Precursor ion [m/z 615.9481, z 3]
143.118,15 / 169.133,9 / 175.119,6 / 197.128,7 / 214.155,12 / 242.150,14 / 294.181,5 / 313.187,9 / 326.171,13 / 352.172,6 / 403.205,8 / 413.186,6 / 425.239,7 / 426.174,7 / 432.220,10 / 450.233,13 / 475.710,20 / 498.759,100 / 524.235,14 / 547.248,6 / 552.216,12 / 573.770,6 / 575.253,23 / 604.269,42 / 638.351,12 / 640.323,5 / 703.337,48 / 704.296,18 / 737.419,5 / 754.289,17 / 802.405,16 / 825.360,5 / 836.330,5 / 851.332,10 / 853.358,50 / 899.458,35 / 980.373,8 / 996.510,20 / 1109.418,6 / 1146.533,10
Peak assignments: 175.119 = y_1, 403.205 = y_3, 575.253 = y_5, 704.296 = y_6, 851.332 = y_7, 426.174 = y_7 2+, 980.373 = y_8, 1109.418 = y_9, 242.150 = b_2, 313.187 = b_3, 638.351 = b_6, 737.419 = b_7, 143.118 = a_1, 214.155 = a_2, 326.171 = int. PVE, 425.239 = int. PVEV
Match: (+57.02)-LAAPVEVEEM(+15.99)EGDNNR 65% or none of these 35%

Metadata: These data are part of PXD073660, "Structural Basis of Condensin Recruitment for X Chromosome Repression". The sample analysed here came from Caenorhabditis elegans. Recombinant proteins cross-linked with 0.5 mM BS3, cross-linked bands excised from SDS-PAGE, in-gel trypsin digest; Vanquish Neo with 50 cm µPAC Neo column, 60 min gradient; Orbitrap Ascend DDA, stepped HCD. Recorded for this sample: treatment: BS3 cross-linking; dose: 0.5 mM BS3; extract: in-gel trypsin digest of cross-linked bands. Cleavage enzyme: trypsin. Spectra from Orbitrap Ascend.